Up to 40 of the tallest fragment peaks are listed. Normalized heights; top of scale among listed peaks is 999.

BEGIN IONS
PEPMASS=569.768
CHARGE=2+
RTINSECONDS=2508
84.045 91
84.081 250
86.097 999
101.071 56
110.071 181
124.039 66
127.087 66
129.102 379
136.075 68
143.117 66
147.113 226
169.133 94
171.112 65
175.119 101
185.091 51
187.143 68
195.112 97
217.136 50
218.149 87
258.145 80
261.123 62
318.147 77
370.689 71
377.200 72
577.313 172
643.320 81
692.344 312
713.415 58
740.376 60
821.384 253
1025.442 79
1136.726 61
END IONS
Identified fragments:
| m/z | ion |
|---|---|
| 84.045 | imm. E-H2O |
| 84.081 | imm. K-NH3 |
| 86.097 | imm. L/I |
| 129.102 | y1-H2O |
| 143.117 | a2 |
| 147.113 | y1 |
| 171.112 | b2 |
| 258.145 | y2-H2O |
| 318.147 | b3 |
| 377.200 | y3 |
| 577.313 | y5 |
| 692.344 | y6 |
| 821.384 | y7 |
| 1025.442 | y9 |
Proposed sequence: LGM[Oxidation]EN[Deamidated]SLTEK, probability 0.99
Molecular formula: C46H79N11O20S
Matched intensity: 69%
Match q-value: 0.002
Precursor neutral mass: 1137.521 Da
Order not fixed by the main ion series: S6-L7, T8-E9

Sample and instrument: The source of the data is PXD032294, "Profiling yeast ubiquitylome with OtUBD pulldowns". Sampled organism(s): Saccharomyces cerevisiae. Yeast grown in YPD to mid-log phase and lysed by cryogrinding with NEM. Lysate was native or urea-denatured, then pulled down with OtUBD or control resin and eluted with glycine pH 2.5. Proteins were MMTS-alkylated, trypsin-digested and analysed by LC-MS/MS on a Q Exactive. Experimental condition: material: whole cell lysate, affinity pulldown eluate; medium: YPD; time: mid-exponential phase. Enzymatic digestion was performed using trypsin. Spectra were acquired on Q Exactive.